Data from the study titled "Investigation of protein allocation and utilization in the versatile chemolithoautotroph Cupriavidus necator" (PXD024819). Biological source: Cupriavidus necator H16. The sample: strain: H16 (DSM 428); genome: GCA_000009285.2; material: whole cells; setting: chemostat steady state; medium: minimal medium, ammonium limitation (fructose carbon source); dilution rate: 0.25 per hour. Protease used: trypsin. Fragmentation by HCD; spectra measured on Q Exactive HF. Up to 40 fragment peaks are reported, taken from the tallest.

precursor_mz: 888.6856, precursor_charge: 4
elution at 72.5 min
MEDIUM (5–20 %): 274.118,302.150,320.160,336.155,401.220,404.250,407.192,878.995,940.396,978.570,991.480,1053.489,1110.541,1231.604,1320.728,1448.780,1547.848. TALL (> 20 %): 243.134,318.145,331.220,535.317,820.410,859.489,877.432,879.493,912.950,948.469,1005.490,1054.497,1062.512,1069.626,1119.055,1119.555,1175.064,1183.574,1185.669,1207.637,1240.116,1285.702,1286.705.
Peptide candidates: no confident match